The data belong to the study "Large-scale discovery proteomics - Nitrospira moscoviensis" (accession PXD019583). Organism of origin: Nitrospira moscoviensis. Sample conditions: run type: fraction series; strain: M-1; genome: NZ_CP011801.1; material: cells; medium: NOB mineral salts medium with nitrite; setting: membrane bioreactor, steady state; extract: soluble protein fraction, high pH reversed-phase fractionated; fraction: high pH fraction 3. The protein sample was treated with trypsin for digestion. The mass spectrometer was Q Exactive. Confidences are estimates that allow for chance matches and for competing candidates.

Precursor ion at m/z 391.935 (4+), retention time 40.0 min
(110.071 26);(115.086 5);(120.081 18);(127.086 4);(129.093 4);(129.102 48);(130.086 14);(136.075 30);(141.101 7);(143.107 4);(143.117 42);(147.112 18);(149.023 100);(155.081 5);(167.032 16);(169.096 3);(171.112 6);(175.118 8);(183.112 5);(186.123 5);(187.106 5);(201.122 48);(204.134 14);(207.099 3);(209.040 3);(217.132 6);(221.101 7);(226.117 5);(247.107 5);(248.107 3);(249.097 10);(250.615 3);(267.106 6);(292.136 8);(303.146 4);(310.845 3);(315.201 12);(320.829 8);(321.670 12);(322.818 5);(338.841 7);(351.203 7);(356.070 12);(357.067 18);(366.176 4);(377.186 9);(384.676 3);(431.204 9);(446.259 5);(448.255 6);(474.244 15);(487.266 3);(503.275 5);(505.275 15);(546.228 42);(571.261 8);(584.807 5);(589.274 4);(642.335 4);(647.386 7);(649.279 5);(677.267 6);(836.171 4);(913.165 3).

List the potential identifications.
- EYRDMVEHGPFGK - 99%

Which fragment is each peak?
129.102 -> y(1)-H2O, 546.228 -> b(4)-H2O, 136.075 -> Y immonium, 110.071 -> H immonium, 147.112 -> y(1), 120.081 -> F immonium, 505.275 -> y(5), 204.134 -> y(2), 130.086 -> y(1)-NH3, 321.670 -> y(6)++, 377.186 -> y(7)-H2O++, 431.204 -> b(3)-H2O, 351.203 -> y(3), 677.267 -> b(5)-H2O, 448.255 -> y(4), 186.123 -> y(2)-H2O, 187.106 -> y(2)-NH3, 642.335 -> y(6), 366.176 -> internal-VEH

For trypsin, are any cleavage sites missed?
1, C-terminal to R3.

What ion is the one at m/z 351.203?
The ion at m/z 351.203 is y(3), corresponding to the last 3 residues (FGK), charge 1+.

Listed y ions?
y1, y2, y3, y4, y5 and y6.